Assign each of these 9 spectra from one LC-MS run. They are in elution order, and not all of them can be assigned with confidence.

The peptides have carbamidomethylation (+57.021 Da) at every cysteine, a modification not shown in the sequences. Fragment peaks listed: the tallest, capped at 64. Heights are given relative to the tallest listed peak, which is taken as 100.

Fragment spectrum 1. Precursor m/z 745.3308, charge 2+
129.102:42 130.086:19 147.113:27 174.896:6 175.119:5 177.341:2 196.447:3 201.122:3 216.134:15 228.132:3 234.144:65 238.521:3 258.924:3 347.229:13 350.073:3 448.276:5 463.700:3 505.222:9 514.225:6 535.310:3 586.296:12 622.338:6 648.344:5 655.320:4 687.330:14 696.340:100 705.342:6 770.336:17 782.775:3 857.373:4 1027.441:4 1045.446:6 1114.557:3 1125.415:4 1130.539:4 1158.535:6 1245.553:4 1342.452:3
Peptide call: LNRSDS[Phospho]DSSTLSK [0.95]
Elemental formula: C55H97N18O28P
Calculated monoisotopic mass: 1488.6457 Da
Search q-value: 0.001
Stretches of unproven order: L1-N2, R3-D5, S6-D7
Ion assignments:
| m/z | ion |
|---|---|
| 147.11 | y1 |
| 234.14 | y2 |
| 347.23 | y3 |
| 448.28 | y4 |
| 535.31 | y5 |
| 622.34 | y6 |
| 228.13 | b2 |
| 586.30 | b5 |
| 129.10 | y1-H2O |
| 130.09 | y1-NH3 |
| 216.13 | y2-H2O |
| 655.32 | b6-H3PO4 |
| 770.34 | b7-H3PO4 |
| 857.37 | b8-H3PO4 |
| 1045.45 | b10-H3PO4 |
| 1125.42 | b10-H2O |
| 1158.54 | b11-H3PO4 |
| 1245.55 | b12-H3PO4 |
| 696.34 | precursor-H3PO4^2+ |
| 201.12 | int(LS) |

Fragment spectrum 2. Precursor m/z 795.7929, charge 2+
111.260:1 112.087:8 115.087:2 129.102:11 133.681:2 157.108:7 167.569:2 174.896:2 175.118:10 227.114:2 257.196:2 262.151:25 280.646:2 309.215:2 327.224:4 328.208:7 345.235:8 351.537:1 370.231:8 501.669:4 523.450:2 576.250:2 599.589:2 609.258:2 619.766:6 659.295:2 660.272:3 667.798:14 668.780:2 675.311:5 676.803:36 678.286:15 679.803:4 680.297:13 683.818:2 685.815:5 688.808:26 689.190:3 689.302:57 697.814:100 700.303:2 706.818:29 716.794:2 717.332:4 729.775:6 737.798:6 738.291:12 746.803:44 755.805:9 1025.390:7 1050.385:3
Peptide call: RGRS[Phospho]YDS[Phospho]SMESR [0.65]; else RGRS[Phospho]YDSS[Phospho]MESR [0.15]; else RGRSY[Phospho]DS[Phospho]SMESR [0.10]; else RGRS[Phospho]YDSSMES[Phospho]R [0.05]
Ion assignments, taking the likeliest candidate:
| m/z | ion |
|---|---|
| 175.12 | y1 |
| 262.15 | y2 |
| 609.26 | y5 |
| 370.23 | b3 |
| 700.30 | b5 |
| 157.11 | y1-H2O |
| 678.29 | y6-H3PO4 |
| 717.33 | b6-H3PO4 |
| 746.80 | precursor-H3PO4^2+ |
| 112.09 | immonium R-NH3 |

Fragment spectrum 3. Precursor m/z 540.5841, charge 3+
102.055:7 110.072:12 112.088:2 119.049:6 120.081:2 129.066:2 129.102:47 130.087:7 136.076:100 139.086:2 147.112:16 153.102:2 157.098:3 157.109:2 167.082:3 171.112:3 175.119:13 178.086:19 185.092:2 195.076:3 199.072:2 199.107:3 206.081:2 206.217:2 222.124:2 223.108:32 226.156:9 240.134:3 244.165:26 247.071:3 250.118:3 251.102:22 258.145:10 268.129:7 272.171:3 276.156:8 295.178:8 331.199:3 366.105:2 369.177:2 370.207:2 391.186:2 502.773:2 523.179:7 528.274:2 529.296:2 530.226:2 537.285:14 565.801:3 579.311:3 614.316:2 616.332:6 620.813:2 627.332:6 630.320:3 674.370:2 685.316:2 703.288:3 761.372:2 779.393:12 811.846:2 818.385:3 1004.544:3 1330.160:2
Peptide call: YSPTS[Phospho]PKYSPTSPK [0.98]
Elemental formula: C70H107N16O26P
Calculated monoisotopic mass: 1618.7280 Da
Stretches of unproven order: Y1-S2, P3-S5, P6-K7, P10-T11
Ion assignments:
| m/z | ion |
|---|---|
| 147.11 | y1 |
| 244.17 | y2 |
| 331.20 | y3 |
| 529.30 | y5 |
| 616.33 | y6 |
| 779.39 | y7 |
| 1004.54 | y9 |
| 502.77 | y9^2+ |
| 685.32 | y12^2+ |
| 251.10 | b2 |
| 129.10 | y1-H2O |
| 130.09 | y1-NH3 |
| 226.16 | y2-H2O |
| 157.10 | y3-H2O^2+ |
| 761.37 | y7-H2O |
| 537.29 | y10-H3PO4^2+ |
| 223.11 | a2 |
| 167.08 | int(SP-H2O) |
| 171.11 | int(PT-CO) |
| 185.09 | int(SP) |
| 199.11 | int(PT) |
| 366.11 | int(PTS[Phospho]) |
| 136.08 | immonium Y |

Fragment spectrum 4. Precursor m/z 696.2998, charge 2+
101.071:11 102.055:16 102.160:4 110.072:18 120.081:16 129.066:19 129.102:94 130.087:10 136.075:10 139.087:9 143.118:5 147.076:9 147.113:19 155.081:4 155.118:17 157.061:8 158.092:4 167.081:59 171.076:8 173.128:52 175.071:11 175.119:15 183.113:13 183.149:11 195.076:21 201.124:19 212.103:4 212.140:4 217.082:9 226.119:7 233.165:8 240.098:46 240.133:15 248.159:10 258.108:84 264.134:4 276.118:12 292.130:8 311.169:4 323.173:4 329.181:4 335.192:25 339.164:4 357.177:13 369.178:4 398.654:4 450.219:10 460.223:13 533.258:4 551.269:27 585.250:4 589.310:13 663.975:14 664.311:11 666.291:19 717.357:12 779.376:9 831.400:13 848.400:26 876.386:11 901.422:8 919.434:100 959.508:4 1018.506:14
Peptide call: SSTVAS[Phospho]LDTDSTK [0.99]
Elemental formula: C52H91N14O28P
Calculated monoisotopic mass: 1390.5865 Da
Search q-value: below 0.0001
Stretches of unproven order: V4-S6
Ion assignments:
| m/z | ion |
|---|---|
| 147.11 | y1 |
| 248.16 | y2 |
| 335.19 | y3 |
| 450.22 | y4 |
| 551.27 | y5 |
| 666.29 | y6 |
| 779.38 | y7 |
| 175.07 | b2 |
| 276.12 | b3 |
| 129.10 | y1-H2O |
| 130.09 | y1-NH3 |
| 533.26 | y5-H2O |
| 848.40 | y8-H3PO4 |
| 919.43 | y9-H3PO4 |
| 460.22 | y9-H3PO4^2+ |
| 1018.51 | y10-H3PO4 |
| 157.06 | b2-H2O |
| 258.11 | b3-H2O |
| 357.18 | b4-H2O |
| 147.08 | a2 |

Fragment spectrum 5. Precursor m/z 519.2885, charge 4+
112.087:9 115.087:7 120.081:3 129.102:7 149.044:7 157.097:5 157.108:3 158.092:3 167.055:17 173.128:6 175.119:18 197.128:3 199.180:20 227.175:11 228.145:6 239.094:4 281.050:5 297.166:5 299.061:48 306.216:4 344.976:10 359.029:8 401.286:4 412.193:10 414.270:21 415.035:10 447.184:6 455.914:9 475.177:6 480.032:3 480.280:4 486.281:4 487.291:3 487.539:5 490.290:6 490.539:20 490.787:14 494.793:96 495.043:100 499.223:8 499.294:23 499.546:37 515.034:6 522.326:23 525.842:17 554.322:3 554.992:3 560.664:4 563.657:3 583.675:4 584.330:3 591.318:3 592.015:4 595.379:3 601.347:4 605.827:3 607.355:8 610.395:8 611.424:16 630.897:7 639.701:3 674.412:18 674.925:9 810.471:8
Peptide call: RAS[Phospho]DSLSARPSVRPLLLR [0.80]; else RASDS[Phospho]LSARPSVRPLLLR [0.05]; else anything else [0.15]
Ion assignments, taking the likeliest candidate:
| m/z | ion |
|---|---|
| 175.12 | y1 |
| 401.29 | y3 |
| 611.42 | y5 |
| 306.22 | y5^2+ |
| 525.84 | y9^2+ |
| 522.33 | y14^3+ |
| 560.66 | y15^3+ |
| 228.15 | b2 |
| 157.11 | y1-H2O |
| 158.09 | y1-NH3 |
| 595.38 | y10-NH3^2+ |
| 630.90 | y11-NH3^2+ |
| 674.41 | y12-NH3^2+ |
| 297.17 | b3-H3PO4 |
| 412.19 | b4-H3PO4 |
| 499.22 | b5-H3PO4 |
| 494.79 | precursor-H3PO4^4+ |
| 515.03 | precursor-NH3^4+ |
| 112.09 | immonium R-NH3 |
| 495.04 | precursor-H3PO4^4+ 13C |

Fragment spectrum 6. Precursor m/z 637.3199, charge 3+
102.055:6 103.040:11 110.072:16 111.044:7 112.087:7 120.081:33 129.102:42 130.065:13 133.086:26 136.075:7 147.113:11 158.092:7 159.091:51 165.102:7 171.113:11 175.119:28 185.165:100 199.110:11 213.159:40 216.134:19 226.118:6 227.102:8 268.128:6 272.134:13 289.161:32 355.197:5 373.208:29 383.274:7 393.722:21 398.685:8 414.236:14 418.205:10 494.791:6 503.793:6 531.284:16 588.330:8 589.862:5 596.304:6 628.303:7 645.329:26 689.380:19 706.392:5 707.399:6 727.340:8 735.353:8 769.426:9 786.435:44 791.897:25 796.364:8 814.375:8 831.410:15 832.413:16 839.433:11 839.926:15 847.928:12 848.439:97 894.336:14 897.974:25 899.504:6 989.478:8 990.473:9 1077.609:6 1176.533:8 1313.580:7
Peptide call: TPLSQS[Phospho]MSVLPTSKPEK [0.35]; else TPLS[Phospho]QSMSVLPTSKPEK [0.30]; else T[Phospho]PLSQSMSVLPTSKPEK [0.20]; else TPLSQSMS[Phospho]VLPTSKPEK [0.15]
Ion assignments, taking the likeliest candidate:
| m/z | ion |
|---|---|
| 147.11 | y1 |
| 373.21 | y3 |
| 588.33 | y5 |
| 689.38 | y6 |
| 786.44 | y7 |
| 393.72 | y7^2+ |
| 899.50 | y8 |
| 199.11 | b2 |
| 129.10 | y1-H2O |
| 355.20 | y3-H2O |
| 596.30 | b6-H3PO4 |
| 727.34 | b7-H3PO4 |
| 814.38 | b8-H3PO4 |
| 894.34 | b8-H2O |
| 171.11 | a2 |
| 102.06 | immonium E |
Apparently also in the isolation window: LVLIRHGESAWNLENR (3+), giving y1 175.12, b2 213.16, y2 289.16, y3 418.21, y4 531.28, y5 645.33, y6 831.41, y8 989.48

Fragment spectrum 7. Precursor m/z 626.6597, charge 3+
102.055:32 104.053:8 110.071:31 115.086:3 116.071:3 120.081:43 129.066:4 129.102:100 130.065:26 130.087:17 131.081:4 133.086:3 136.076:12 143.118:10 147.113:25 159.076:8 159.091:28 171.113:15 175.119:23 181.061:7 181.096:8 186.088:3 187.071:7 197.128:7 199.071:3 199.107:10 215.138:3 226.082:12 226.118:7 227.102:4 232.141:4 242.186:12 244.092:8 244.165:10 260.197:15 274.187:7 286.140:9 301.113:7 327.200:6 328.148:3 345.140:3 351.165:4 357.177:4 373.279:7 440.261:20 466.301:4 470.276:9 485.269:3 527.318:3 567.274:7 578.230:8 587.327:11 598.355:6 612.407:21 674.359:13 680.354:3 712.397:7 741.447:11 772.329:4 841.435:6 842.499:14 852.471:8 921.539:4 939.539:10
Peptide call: LKGIDANEPTEGS[Phospho]ILLK [0.95]
Elemental formula: C79H137N20O30P
Calculated monoisotopic mass: 1876.9547 Da
Stretches of unproven order: L1-K2, G3-D5, P9-I14
Ion assignments:
| m/z | ion |
|---|---|
| 147.11 | y1 |
| 260.20 | y2 |
| 373.28 | y3 |
| 242.19 | b2 |
| 527.32 | b5 |
| 598.36 | b6 |
| 712.40 | b7 |
| 841.44 | b8 |
| 129.10 | y1-H2O |
| 130.09 | y1-NH3 |
| 612.41 | y6-H3PO4 |
| 741.45 | y7-H3PO4 |
| 842.50 | y8-H3PO4 |
| 470.28 | y9-H3PO4^2+ |
| 286.14 | int(GID) |
| 301.11 | int(DAN) |
| 328.15 | int(EPT) |
| 357.18 | int(GIDA) |
| 102.06 | immonium E |

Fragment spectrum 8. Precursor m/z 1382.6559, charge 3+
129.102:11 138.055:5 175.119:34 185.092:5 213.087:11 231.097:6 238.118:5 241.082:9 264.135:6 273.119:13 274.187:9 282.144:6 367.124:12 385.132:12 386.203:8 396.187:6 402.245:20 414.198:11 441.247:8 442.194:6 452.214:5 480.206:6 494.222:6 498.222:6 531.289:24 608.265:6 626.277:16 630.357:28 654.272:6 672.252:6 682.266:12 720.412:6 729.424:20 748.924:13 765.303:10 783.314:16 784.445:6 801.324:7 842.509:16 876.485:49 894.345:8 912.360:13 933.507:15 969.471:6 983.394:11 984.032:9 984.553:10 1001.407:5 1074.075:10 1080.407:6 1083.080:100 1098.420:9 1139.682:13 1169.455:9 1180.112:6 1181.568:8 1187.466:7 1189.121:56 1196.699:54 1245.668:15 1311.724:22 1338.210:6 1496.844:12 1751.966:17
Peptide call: EEGS[Phospho]LSDTEADAVSGQLPDPTTNPSAGKDGPSLLVVEQVR [0.30]; else EEGSLSDTEADAVS[Phospho]GQLPDPTTNPSAGKDGPSLLVVEQVR [0.30]; else EEGSLS[Phospho]DTEADAVSGQLPDPTTNPSAGKDGPSLLVVEQVR [0.20]; else EEGSLSDT[Phospho]EADAVSGQLPDPTTNPSAGKDGPSLLVVEQVR [0.15]
Ion assignments, taking the likeliest candidate:
| m/z | ion |
|---|---|
| 175.12 | y1 |
| 274.19 | y2 |
| 402.25 | y3 |
| 531.29 | y4 |
| 630.36 | y5 |
| 729.42 | y6 |
| 842.51 | y7 |
| 1139.68 | y10 |
| 1196.70 | y11 |
| 1311.72 | y12 |
| 720.41 | y13^2+ |
| 1496.84 | y14 |
| 748.92 | y14^2+ |
| 784.45 | y15^2+ |
| 1751.97 | y17 |
| 876.49 | y17^2+ |
| 933.51 | y18^2+ |
| 984.03 | y19^2+ |
| 1083.08 | y21^2+ |
| 1189.12 | y23^2+ |
| 1245.67 | y24^2+ |
| 1338.21 | y26^2+ |
| 1074.08 | y21-H2O^2+ |
| 1180.11 | y23-H2O^2+ |
| 241.08 | b2-H2O |
| 385.13 | b4-H3PO4 |
| 498.22 | b5-H3PO4 |
| 801.32 | b8-H3PO4 |
| 1001.41 | b10-H3PO4 |
| 1187.47 | b12-H3PO4 |
| 231.10 | a2 |
| 185.09 | int(PS) |
| 213.09 | int(PD) |
| 273.12 | int(SGQ) |
| 386.20 | int(SGQL) |
| 414.20 | int(PTTN) |
| 441.25 | int(PSAGK) |
| 626.28 | int(PDPTTN) |

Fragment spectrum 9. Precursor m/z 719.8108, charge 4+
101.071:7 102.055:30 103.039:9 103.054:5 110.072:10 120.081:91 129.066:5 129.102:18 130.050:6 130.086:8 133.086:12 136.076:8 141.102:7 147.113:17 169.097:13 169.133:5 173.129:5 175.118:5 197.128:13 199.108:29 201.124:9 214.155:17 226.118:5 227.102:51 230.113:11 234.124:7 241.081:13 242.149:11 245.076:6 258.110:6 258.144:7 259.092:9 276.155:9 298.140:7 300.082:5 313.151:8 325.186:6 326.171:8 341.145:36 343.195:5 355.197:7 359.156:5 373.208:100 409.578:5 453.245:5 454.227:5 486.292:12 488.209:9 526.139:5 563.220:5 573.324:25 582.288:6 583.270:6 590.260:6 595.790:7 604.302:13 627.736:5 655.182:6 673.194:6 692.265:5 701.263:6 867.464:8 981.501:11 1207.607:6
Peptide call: QITQEEDDS[Phospho]DEEVAPENFFSLPEK [0.90]
Elemental formula: C120H179N28O52P
Calculated monoisotopic mass: 2875.1961 Da
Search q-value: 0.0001
Stretches of unproven order: Q1-I2, Q4-A14, P15-E16
Ion assignments:
| m/z | ion |
|---|---|
| 147.11 | y1 |
| 276.16 | y2 |
| 373.21 | y3 |
| 486.29 | y4 |
| 573.32 | y5 |
| 867.46 | y7 |
| 981.50 | y8 |
| 1207.61 | y10 |
| 604.30 | y10^2+ |
| 242.15 | b2 |
| 343.20 | b3 |
| 129.10 | y1-H2O |
| 130.09 | y1-NH3 |
| 258.14 | y2-H2O |
| 355.20 | y3-H2O |
| 595.79 | y10-NH3^2+ |
| 325.19 | b3-H2O |
| 326.17 | b3-NH3 |
| 453.25 | b4-H2O |
| 454.23 | b4-NH3 |
| 582.29 | b5-H2O |
| 583.27 | b5-NH3 |
| 101.07 | a1 |
| 214.16 | a2 |
| 141.10 | int(AP-CO) |
| 169.10 | int(AP) |
| 173.13 | int(SL-CO) |
| 199.11 | int(PE-CO) |
| 201.12 | int(SL) |
| 227.10 | int(PE) |
| 230.11 | int(TQ) |
| 241.08 | int(EE-H2O) |
| 245.08 | int(ED) |
| 258.11 | int(QE) |
| 259.09 | int(EE) |
| 298.14 | int(APE) |
| 341.15 | int(PEN) |
| 359.16 | int(TQE) |
| 102.06 | immonium E |
| 120.08 | immonium F |

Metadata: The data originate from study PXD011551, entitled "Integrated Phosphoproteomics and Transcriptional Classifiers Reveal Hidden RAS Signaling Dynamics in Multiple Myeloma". Source species: Homo sapiens. Phosphoproteomics of human multiple myeloma cell lines to study RAS-related signaling. Here two lines, MM.1S and AMO-1, are profiled in three biological replicates each, label-free. Sample details: health: multiple myeloma; strain: AMO-1; extract: phosphopeptide enrichment (Fe3+-IMAC). Proteins were digested with trypsin. Precursors were fragmented using HCD; instrument: Q Exactive Plus.